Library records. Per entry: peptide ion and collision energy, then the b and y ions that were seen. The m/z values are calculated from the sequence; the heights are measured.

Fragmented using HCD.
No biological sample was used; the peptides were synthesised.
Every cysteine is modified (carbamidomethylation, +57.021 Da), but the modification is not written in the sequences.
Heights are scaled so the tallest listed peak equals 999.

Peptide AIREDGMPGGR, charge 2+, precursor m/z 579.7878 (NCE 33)
175.119	500	y1
185.128	509	b2
232.140	40	y2
289.162	30	y3
341.230	120	b3
386.215	370	y4
470.272	40	b4
487.727	480	y9^2+
517.255	70	y5
574.277	999	y6
585.299	789	b5
642.321	90	b6
689.304	220	y7
773.361	559	b7
818.346	290	y8
927.435	70	b9
974.447	150	y9
984.457	150	b10

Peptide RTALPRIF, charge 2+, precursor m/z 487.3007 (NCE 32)
166.086	270	y1
258.156	20	b2
279.170	110	y2
329.193	50	b3
348.219	999	b6^2+
404.761	200	b7^2+
435.271	10	y3
442.277	599	b4
532.324	190	y4
539.330	40	b5
645.408	90	y5
716.445	300	y6
817.493	480	y7

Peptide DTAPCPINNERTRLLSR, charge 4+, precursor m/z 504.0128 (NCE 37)
175.119	350	y1
217.082	160	b2
262.151	20	y2
373.238	20	y6^2+
375.235	20	y3
420.237	20	y10^3+
451.288	50	y7^2+
457.932	30	y11^3+
488.319	30	y4
490.283	999	y12^3+
543.627	529	y13^3+
572.831	10	y9^2+
575.977	460	y14^3+
599.656	110	y15^3+
629.852	60	y10^2+
686.394	40	y11^2+
734.921	360	y12^2+
763.362	50	b13^2+
814.936	90	y13^2+
863.462	10	y14^2+

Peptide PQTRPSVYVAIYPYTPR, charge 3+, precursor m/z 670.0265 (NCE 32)
175.119	20	y1
226.119	30	b2
272.172	50	y2
317.171	290	y5^2+
334.180	40	b6^2+
373.219	50	y3
383.714	100	b7^2+
398.703	70	y6^2+
465.246	410	b8^2+
483.267	50	b4
514.780	360	b9^2+
536.283	140	y4
550.298	340	b10^2+
633.336	999	y5
667.352	10	b6
766.421	210	b7
796.399	490	y6
891.981	40	y15^2+
909.483	230	y7
929.484	340	b8
956.010	10	y16^2+
980.520	220	y8
1028.552	110	b9
1079.588	50	y9
1099.589	290	b10
1212.674	110	b11
1375.737	30	b12

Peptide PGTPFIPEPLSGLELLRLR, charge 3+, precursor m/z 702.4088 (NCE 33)
155.081	110	b2
175.119	30	y1
256.129	130	b3
500.250	30	b5
613.334	30	b6
633.898	190	y11^2+
670.472	10	y5
698.420	30	y12^2+
746.946	999	y13^2+
803.488	170	y14^2+
877.022	100	y15^2+
925.549	370	y16^2+
976.072	10	y17^2+
1004.583	50	y18^2+
1266.789	20	y11
1492.885	20	y13

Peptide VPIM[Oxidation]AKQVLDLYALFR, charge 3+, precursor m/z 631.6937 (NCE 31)
175.119	190	y1
197.128	190	b2
310.213	40	b3
322.187	100	y2
335.190	50	y5^2+
392.723	110	b7^2+
435.271	440	y3
442.257	90	b8^2+
457.248	50	b4
498.799	80	b9^2+
506.309	739	y4
528.285	70	b5
556.313	200	b10^2+
612.855	80	b11^2+
619.351	60	y10^2+
656.380	110	b6
669.372	989	y5
683.398	40	y11^2+
718.917	50	y12^2+
782.456	490	y6
784.439	210	b7
786.447	20	b14^2+
792.434	160	y13^2+
848.976	130	y14^2+
883.507	100	b8
897.483	999	y7
996.591	30	b9
1010.567	360	y8
1109.635	100	y9
1111.618	50	b10
1237.694	120	y10
1365.789	20	y11

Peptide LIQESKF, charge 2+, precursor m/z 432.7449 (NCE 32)
166.086	999	y1
227.175	395	b2
294.181	697	y2
355.234	70	b3
376.203	46	y6^2+
381.213	883	y3
510.256	349	y4
638.314	859	y5
751.398	395	y6